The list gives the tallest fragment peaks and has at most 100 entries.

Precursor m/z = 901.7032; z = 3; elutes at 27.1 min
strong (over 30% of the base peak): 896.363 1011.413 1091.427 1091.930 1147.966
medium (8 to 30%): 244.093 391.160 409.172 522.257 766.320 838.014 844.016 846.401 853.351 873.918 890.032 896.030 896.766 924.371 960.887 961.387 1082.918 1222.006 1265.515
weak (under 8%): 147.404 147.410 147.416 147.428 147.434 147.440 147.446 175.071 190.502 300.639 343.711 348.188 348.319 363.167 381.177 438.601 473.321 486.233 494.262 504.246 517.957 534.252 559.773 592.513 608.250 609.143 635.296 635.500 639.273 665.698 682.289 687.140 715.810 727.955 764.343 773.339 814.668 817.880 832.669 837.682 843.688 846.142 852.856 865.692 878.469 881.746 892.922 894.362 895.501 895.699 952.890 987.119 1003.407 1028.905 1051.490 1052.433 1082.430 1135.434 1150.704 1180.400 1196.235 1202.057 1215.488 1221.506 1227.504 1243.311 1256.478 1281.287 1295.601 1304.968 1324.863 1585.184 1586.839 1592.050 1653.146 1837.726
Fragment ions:
y(3): 348.188
y(5): 534.252
y(6): 635.296
y(7): 764.343
y(8): 924.371
y(9): 1052.433
y(10): 1215.488
y(10)²⁺: 608.250
y(12)²⁺: 715.810
y(14)²⁺: 852.856
y(15)²⁺: 896.363
y(16)²⁺: 960.887
y(17)²⁺: 1011.413
y(18)²⁺: 1091.427
y(19)²⁺: 1147.966
y(20)²⁺: 1221.506
y(20)³⁺: 814.668
y(21)³⁺: 843.688
b(2): 175.071
b(4): 409.172
b(5): 522.257
b(6): 682.289
y(18)-H2O²⁺: 1082.430
y(18)-NH3²⁺: 1082.918
b(3)-H2O: 244.093
b(4)-H2O: 391.160
b(5)-H2O: 504.246
b(8)-H2O: 894.362
b(16)-H2O²⁺: 961.387
a(4): 381.177
a(5): 494.262
precursor-H2O³⁺: 895.699
precursor-NH3³⁺: 896.030
y(21)³⁺ M+1: 844.016
y(14)²⁺ M+1: 853.351
y(18)²⁺ M+1: 1091.930
y(20)²⁺ M+1: 1222.006
Proposed peptide: SSSFLC(cam)TESC(cam)NSKYQC(cam)ETGENSK - 0.99
Modified residues: carbamidomethylation on C6, carbamidomethylation on C10 and carbamidomethylation on C16
Theoretical neutral mass: 2702.0894 Da
Precursor error: -0.6 ppm
Matched intensity: 64%
Precursor neutral mass: 2702.088 Da

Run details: Recorded for this sample: run type: standard. Acquired with HCD fragmentation. These are synthetic peptides, not a digest.